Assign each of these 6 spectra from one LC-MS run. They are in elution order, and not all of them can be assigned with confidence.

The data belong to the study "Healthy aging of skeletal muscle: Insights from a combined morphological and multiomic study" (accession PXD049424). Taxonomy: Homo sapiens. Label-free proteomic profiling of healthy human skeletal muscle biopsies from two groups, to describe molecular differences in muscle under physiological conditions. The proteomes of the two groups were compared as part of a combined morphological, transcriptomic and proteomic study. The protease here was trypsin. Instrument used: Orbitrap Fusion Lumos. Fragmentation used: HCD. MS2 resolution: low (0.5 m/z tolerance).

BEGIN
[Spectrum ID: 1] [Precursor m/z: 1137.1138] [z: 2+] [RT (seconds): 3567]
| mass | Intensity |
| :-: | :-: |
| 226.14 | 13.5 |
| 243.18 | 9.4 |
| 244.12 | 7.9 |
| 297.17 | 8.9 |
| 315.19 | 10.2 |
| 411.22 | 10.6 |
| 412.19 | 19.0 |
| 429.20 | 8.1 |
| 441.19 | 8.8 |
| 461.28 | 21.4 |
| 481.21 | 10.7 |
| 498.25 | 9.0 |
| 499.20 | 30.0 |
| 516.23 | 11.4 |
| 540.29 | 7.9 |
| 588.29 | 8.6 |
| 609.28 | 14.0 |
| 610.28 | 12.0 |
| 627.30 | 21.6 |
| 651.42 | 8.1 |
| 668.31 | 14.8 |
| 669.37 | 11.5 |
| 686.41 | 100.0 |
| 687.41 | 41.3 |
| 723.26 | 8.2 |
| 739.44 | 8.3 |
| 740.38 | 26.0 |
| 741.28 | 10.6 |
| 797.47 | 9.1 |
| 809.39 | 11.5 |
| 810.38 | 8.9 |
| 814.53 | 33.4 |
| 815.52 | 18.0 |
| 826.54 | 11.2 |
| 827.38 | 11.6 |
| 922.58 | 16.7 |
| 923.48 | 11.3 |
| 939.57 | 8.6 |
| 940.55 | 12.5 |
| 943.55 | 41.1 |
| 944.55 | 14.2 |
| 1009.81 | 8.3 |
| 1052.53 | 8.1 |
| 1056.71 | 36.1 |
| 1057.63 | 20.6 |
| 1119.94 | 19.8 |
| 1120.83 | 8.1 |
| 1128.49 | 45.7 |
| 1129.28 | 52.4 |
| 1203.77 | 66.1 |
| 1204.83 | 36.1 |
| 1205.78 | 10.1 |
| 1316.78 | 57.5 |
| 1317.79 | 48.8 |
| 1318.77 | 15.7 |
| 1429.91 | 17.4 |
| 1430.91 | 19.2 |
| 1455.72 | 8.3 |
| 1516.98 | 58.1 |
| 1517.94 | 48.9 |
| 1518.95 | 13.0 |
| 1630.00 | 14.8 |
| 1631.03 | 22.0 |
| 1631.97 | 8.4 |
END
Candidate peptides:
1. QN[Deamidated]ANSQLSILFIEKPQGGTVK | tentative
2. Q[Deamidated]NANSQLSILFIEKPQGGTVK | doubtful
3. QNAN[Deamidated]SQLSILFIEKPQGGTVK | doubtful
Organism: Homo sapiens
Matched peaks for the leading candidate: b2-H2O 226.14, b2 244.12, b3-H2O 297.17, b3 315.19, b4-H2O 411.22, b4-NH3 412.19, b4 429.20, y5 461.28, b5-H2O 498.25, b5-NH3 499.20, b5 516.23, b6-NH3 627.30, y7 686.41, y7 iso1 687.41, b7-H2O 739.44, b7-NH3 740.38, b7-NH3 iso1 741.28, y8-NH3 797.47, y8 814.53, y8 iso1 815.52, b8-H2O 826.54, b8-NH3 827.38, b9-H2O 939.57, b9-NH3 940.55, y9 943.55, y9 iso1 944.55, b10-H2O 1052.53, y10 1056.71, y10 iso1 1057.63, precursor-H2O++ 1128.49, y11 1203.77, y11 iso1 1204.83, y12 1316.78, y12 iso1 1317.79, y13 1429.91, y13 iso1 1430.91, y14 1516.98, y14 iso1 1517.94, y15 1630.00

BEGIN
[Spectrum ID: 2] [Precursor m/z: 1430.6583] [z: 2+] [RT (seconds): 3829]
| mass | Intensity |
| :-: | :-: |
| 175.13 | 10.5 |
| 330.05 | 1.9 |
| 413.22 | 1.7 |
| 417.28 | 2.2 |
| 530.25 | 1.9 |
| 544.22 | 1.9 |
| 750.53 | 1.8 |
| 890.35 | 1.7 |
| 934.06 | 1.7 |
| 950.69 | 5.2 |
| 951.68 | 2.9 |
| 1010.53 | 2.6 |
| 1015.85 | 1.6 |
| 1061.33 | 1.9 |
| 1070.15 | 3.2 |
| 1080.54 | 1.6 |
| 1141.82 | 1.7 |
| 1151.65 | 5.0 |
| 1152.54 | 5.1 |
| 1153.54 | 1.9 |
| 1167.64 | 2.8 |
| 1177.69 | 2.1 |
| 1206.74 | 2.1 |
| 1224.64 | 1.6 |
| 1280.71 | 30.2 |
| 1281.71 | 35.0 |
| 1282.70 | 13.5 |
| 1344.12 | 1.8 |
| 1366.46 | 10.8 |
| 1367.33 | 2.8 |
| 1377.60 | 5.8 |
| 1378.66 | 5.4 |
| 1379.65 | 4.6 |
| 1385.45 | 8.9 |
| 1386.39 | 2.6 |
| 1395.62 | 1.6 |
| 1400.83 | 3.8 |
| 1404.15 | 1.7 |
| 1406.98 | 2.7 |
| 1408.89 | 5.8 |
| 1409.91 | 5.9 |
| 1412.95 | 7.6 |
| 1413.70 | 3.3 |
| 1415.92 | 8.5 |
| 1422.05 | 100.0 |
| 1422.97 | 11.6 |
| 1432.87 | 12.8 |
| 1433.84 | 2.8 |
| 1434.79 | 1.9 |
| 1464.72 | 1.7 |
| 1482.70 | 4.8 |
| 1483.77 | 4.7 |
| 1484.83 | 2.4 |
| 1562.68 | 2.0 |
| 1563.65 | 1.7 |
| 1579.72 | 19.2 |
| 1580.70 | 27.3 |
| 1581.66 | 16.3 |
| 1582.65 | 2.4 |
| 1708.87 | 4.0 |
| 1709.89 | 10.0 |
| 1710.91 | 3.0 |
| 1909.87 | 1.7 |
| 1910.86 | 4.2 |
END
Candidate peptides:
1. ESMTLC[Carbamidomethyl]WSRPESDGGSEISGYIIER via the M+1 peak | fairly confident
Organism: Homo sapiens
Matched peaks: y1 175.13, y3 417.28, y6 750.53, y8 950.69, y8 iso1 951.68, b9 1151.65, y11-NH3 1206.74, y12 1280.71, precursor-NH3++ 1422.05, y14 1482.70, y14 iso1 1483.77, b13 1579.72, y16 1708.87, b17 1909.87

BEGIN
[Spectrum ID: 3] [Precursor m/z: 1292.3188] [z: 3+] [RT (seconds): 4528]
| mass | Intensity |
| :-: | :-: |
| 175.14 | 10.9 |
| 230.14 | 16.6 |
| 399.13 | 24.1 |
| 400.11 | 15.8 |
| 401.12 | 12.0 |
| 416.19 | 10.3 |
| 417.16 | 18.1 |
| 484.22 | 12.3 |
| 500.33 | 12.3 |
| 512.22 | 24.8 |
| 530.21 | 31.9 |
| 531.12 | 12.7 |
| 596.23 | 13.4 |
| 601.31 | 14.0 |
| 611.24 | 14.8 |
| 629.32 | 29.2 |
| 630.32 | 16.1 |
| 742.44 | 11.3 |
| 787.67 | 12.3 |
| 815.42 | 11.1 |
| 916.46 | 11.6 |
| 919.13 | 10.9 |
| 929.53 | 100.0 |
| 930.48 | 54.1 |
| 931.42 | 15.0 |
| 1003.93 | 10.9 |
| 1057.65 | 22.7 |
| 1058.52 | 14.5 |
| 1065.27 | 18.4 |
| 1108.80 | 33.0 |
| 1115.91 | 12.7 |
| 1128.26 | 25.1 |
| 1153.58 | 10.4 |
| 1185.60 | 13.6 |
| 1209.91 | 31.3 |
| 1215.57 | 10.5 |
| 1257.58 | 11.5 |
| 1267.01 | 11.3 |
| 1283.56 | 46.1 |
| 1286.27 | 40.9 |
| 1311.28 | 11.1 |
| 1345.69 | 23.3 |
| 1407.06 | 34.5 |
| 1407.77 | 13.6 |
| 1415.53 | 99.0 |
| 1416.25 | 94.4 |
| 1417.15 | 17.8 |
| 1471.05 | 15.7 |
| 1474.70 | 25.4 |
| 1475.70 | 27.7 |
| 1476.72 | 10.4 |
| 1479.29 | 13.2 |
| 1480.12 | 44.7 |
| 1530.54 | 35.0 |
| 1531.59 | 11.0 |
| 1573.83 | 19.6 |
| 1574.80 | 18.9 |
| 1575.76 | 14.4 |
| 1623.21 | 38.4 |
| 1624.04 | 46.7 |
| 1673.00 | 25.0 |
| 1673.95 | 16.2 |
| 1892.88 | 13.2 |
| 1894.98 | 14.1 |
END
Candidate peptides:
1. ETADLVWTKPLSDGGSPILGYVVEC[Carbamidomethyl]QKPGTAQWNR via the M+2 peak | fairly confident
2. ETADLVWTKPLSDGGSPILGYVVEC[Carbamidomethyl]QKPGTAQWN[Deamidated]R via the M+1 peak | doubtful
Organism: Homo sapiens
Matched peaks for the leading candidate: y1 175.14, b4-H2O 399.13, b4 417.16, b5-H2O 512.22, b5 530.21, b5 iso1 531.12, b6 629.32, y13++ or y21+++ 787.67, b7 815.42, b8 916.46, y8 929.53, y8 iso1 930.48, y17++ 1003.93, y9 1057.65, y9 iso1 1058.52, y19++ 1108.80, y10 1185.60, y23++ 1267.01, y11 1345.69, y26++ 1415.53, y12 1474.70, y12 iso1 1475.70, y27++ 1479.29, y13 1573.83, y13 iso1 1574.80, y29++ 1623.21, y16 1892.88

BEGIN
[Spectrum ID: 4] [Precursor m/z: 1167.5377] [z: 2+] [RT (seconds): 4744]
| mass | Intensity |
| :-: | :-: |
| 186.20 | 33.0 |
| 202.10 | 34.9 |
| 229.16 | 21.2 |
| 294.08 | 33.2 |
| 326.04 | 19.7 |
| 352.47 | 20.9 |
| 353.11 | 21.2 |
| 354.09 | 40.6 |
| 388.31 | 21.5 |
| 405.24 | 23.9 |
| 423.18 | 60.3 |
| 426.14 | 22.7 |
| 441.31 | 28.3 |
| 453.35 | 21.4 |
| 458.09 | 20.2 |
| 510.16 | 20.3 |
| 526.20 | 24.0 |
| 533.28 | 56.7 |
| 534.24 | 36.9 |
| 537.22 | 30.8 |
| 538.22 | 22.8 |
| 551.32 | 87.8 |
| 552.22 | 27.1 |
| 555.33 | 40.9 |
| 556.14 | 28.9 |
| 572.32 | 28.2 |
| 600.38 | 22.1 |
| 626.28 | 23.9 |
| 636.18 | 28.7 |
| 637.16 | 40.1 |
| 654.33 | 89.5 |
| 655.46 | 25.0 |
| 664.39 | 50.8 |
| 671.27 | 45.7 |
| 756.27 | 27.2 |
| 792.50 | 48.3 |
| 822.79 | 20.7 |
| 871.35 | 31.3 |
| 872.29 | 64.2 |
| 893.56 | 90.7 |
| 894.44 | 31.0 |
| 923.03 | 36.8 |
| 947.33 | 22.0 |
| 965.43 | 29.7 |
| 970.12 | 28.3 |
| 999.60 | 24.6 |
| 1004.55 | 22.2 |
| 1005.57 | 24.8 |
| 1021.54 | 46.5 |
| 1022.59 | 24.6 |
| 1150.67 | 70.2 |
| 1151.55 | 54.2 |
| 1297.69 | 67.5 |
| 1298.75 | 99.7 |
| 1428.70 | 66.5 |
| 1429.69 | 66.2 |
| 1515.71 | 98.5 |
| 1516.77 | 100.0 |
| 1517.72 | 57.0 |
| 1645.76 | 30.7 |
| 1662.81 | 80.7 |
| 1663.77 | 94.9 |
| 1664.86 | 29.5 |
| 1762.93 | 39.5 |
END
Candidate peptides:
1. AGGANSNVFSMFEQ[Deamidated]TQIQEFK | tentative
2. AGGANSNVFSMFEQTQ[Deamidated]IQEFK | doubtful
3. AGGANSNVFSMFEQTQIQEFK via the M+1 peak | doubtful
Organism: Homo sapiens
Matched peaks for the leading candidate: b3 186.20, a4 229.16, y2 294.08, b5-H2O 353.11, b5-NH3 354.09, y3-H2O 405.24, y3 423.18, b6-NH3 441.31, b6 458.09, y4 551.32, y4 iso1 552.22, b7-NH3 555.33, b7 572.32, b8-NH3 654.33, b8-NH3 iso1 655.46, y5 664.39, b8 671.27, y6 792.50, y7 893.56, y7 iso1 894.44, y8-H2O 1004.55, y8-NH3 1005.57, y8 1022.59, y10 1298.75, y11 1429.69, y12 1516.77, y12 iso1 1517.72, y13 1663.77, y13 iso1 1664.86, y14 1762.93

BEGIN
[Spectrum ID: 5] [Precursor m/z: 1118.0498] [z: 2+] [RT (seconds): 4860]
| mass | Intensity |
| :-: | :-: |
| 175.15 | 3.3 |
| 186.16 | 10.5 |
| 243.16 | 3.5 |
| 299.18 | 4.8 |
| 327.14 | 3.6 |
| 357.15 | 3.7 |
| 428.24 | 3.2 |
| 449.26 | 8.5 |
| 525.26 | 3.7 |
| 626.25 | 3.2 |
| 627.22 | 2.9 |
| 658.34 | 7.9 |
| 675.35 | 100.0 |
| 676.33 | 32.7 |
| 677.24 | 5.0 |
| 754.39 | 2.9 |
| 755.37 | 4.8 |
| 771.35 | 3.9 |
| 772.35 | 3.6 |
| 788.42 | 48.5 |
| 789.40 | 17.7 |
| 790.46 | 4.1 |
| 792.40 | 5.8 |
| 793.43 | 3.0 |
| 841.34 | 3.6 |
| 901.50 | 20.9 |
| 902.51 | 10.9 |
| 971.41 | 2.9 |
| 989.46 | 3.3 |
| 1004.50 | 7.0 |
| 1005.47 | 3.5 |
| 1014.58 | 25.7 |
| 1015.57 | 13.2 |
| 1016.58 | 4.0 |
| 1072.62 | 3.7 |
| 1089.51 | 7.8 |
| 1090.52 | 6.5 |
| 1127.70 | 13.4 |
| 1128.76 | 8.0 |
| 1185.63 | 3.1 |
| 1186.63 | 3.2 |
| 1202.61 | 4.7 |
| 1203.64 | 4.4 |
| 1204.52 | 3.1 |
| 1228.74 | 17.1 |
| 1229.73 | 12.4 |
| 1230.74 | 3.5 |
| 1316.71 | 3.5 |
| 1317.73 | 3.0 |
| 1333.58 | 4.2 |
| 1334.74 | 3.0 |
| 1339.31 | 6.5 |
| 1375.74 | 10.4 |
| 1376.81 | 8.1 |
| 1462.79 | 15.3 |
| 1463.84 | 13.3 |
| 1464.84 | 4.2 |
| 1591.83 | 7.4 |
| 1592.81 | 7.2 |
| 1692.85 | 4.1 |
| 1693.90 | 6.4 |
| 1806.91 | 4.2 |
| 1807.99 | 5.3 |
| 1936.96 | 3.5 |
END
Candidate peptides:
1. ANIEN[Deamidated]TESFTLLIIPEC[Carbamidomethyl]NR | tentative
2. ANIENTESFTLLIIPEC[Carbamidomethyl]NR via the M+1 peak | doubtful
Matched peaks for the leading candidate: y1 175.15, b2 186.16, b3 299.18, b4 428.24, y3 449.26, b5-H2O 525.26, b6-H2O 626.25, y5-NH3 658.34, y5 675.35, y5 iso1 676.33, b7-H2O 755.37, y6-NH3 771.35, y6 788.42, y6 iso1 789.40, y7 901.50, y7 iso1 902.51, b9-H2O 989.46, y8 1014.58, y8 iso1 1015.57, y9 1127.70, y9 iso1 1128.76, y10 1228.74, y10 iso1 1229.73, b12-H2O 1316.71, b12 1334.74, y11 1375.74, y11 iso1 1376.81, y12 1462.79, y12 iso1 1463.84, y13 1591.83, y13 iso1 1592.81, y14 1692.85, y15 1807.99, y16 1936.96

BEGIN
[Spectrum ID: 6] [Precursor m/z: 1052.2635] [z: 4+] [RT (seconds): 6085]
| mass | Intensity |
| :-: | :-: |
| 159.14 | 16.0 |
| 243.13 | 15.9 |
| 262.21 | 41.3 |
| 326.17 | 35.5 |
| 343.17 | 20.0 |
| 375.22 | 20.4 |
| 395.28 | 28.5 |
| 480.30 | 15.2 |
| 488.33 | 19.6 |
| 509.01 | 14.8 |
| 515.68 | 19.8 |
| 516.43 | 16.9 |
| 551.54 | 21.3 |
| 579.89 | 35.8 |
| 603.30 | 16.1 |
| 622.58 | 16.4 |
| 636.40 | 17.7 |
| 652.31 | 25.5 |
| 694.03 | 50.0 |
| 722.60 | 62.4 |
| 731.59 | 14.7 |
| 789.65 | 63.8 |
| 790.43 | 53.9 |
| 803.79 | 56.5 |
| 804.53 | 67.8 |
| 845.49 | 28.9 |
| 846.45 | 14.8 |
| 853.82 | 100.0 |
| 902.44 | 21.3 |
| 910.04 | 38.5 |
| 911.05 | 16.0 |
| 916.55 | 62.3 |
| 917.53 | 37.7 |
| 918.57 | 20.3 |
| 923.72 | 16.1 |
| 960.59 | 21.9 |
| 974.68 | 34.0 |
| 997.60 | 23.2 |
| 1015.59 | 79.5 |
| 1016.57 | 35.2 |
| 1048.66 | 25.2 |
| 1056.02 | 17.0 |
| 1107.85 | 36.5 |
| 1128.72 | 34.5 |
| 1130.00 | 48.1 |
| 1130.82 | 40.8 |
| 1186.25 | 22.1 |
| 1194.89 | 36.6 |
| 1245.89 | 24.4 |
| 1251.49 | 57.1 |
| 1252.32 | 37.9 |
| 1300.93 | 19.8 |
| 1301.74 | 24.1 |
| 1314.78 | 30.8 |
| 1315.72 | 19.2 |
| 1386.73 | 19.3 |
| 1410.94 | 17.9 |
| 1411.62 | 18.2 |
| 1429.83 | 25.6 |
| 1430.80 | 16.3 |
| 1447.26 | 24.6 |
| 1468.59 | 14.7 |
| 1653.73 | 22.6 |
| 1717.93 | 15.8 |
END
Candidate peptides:
1. WRPPDHIGAAGLDGYVLEYCFEGTEDWIVANKDLIDK | confident
Matched peaks: immonium W 159.14, y2 262.21, b2-NH3 326.17, b2 343.17, y3 375.22, b6++ 395.28, b8++ 480.30, y4 488.33, b9++ 515.68, b10++ 551.54, b11++ 579.89, y5 603.30, b12++ 636.40, b5 652.31, b13++ 694.03, b14++ 722.60, y6 731.59, b15++ 803.79, y7 845.49, y7 iso1 846.45, b16++ 853.82, b7 902.44, b17++ 910.04, y8 916.55, y8 iso1 917.53, y16++ 923.72, b18++ 974.68, y9-H2O 997.60, y9 1015.59, y9 iso1 1016.57, y18++ 1048.66, b19++ 1056.02, b20++ 1107.85, y10 1128.72, y19++ 1130.00, y20++ 1194.89, b22++ 1245.89, y21++ 1251.49, y22++ 1300.93, y11 1314.78, y11 iso1 1315.72, b13 1386.73, y24++ 1410.94, y12 1429.83, y12 iso1 1430.80, y25++ 1468.59